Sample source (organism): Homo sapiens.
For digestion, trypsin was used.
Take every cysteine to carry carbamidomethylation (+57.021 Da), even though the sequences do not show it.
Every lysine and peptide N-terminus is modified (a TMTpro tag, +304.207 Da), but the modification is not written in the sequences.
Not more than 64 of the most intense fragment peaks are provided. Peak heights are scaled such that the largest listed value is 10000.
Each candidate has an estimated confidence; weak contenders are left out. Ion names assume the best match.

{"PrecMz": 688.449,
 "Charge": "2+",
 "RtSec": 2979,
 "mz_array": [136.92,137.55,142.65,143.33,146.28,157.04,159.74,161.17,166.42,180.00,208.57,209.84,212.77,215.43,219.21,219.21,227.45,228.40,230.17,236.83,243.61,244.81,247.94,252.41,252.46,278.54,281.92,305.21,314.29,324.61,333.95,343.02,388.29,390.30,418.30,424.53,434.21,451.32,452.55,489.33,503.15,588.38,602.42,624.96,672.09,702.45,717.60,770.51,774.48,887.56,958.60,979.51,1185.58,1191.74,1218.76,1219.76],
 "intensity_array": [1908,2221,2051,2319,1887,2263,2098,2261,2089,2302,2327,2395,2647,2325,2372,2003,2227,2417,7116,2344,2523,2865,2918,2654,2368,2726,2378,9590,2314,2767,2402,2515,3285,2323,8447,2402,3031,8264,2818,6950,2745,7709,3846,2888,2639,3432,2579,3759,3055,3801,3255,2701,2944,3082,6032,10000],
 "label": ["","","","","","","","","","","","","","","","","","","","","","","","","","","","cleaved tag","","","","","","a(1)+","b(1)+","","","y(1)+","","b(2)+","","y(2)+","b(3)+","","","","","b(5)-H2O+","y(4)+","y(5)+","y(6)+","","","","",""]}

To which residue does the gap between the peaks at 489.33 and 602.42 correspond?
The spacing of 113.09 matches leucine or isoleucine (L/I), whose residue mass is 113.08.

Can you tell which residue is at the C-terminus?
Lysine, K.

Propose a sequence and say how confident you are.
1. IALSVHK [0.95]

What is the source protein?
Collagen alpha-1(V) chain (COL5A1, P20908), residues 168 to 174.

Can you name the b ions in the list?
b1, b2 and b3.

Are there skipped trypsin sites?
It has none.

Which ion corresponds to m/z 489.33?
At m/z 489.33: b(2)+, corresponding to the first 2 residues (IA), charge 1+.